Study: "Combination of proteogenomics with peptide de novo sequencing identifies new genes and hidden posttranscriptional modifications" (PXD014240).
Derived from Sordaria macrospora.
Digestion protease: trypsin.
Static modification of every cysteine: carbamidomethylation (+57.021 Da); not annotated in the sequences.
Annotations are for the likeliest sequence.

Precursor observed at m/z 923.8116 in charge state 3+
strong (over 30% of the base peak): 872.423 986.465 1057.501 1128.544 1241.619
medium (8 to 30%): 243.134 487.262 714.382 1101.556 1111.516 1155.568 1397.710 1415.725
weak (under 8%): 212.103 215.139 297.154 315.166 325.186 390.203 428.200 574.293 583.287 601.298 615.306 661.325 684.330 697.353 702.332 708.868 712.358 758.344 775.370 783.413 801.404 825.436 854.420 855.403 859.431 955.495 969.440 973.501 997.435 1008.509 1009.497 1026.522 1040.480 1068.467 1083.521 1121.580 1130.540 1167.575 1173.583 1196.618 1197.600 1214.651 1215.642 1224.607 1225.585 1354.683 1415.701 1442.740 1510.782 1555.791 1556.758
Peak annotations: 212.10 -> internal-PN, 215.14 -> a2, 243.13 -> b2, 297.15 -> internal-NLS-H2O, 315.17 -> internal-NLS, 325.19 -> internal-PNL, 390.20 -> b3, 428.20 -> y8-NH3++, 574.29 -> y5, 583.29 -> b5-H2O, 601.30 -> b5, 661.33 -> y6, 697.35 -> b6-NH3, 714.38 -> b6, 758.34 -> y7-NH3, 775.37 -> y7, 783.41 -> b7-H2O, 801.40 -> b7, 854.42 -> y8-H2O, 855.40 -> y8-NH3, 872.42 -> y8, 955.50 -> b9-H2O, 969.44 -> y9-NH3, 973.50 -> b9, 986.47 -> y9, 1040.48 -> y10-NH3, 1057.50 -> y10, 1101.56 -> b10, 1111.52 -> y11-NH3, 1128.54 -> y11, 1196.62 -> b11-H2O, 1214.65 -> b11, 1224.61 -> y12-NH3, 1241.62 -> y12, 1397.71 -> b13-H2O, 1415.73 -> b13, 1510.78 -> b14-H2O, 1555.79 -> y15
Best hit: IEFPNLSATQINSILAANPNSSPTNR
Estimated confidence: 99%
Modifications: none
Formula: C119H193N35O41
Theoretical neutral mass: 2768.4093 Da
Intensity explained: 80%
Backbone bonds with an ion: 17 of 25
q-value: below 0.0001
Protein: Carboxylic ester hydrolase (SMACR_04514, A0A8S8ZFE9)
Species: Sordaria macrospora